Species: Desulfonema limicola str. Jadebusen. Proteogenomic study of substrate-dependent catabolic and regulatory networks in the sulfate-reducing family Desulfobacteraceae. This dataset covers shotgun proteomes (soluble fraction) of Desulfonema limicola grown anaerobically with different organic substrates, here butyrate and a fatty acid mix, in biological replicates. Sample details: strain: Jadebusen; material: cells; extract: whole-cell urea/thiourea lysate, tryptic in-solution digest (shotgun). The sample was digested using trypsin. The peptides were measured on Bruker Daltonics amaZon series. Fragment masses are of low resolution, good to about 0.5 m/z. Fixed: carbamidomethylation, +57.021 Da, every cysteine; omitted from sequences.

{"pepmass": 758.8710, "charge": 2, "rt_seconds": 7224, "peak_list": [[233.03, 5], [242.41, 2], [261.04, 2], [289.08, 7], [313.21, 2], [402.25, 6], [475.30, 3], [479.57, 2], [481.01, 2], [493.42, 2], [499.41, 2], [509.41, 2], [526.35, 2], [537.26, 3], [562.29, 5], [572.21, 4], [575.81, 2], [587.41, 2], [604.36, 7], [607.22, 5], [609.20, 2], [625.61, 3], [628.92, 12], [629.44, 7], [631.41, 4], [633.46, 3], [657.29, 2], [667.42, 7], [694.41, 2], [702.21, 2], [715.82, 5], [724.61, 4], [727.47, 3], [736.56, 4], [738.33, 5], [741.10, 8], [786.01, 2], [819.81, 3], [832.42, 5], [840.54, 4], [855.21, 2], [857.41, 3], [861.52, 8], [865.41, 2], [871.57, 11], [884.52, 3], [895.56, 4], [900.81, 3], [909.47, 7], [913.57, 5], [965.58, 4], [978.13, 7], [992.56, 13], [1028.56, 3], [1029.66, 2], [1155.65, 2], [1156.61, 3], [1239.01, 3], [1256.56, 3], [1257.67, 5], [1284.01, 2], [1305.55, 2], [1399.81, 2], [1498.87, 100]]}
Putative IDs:
- LFTYCDLDSLNR (prob. 0.99)
Mods: only the fixed ones
Calculated mass: 1515.7028 Da
Precursor error: +16.3 ppm
Intensity explained: 23%
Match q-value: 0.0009
Protein match: Pyridine nucleotide-disulfide oxidoreductase (dnl_49520, A0A975GIG6)
Protein positions: 79-90
Species: Desulfonema limicola
Neutral mass: 1515.727 Da
Residues the ladder does not order: L1-F2, T3-Y4, D6-L7, N11-R12
Explained peaks: [(289.08, "y2"), (402.25, "y3"), (604.36, "y5"), (832.42, "y7"), (992.56, "y8"), (1256.56, "y10"), (628.92, "y10^2+"), (261.04, "b2"), (913.57, "b7"), (1028.56, "b8"), (587.41, "y5-NH3"), (667.42, "b5-H2O"), (895.56, "b7-H2O"), (657.29, "a5"), (1029.66, "b8 isotope")]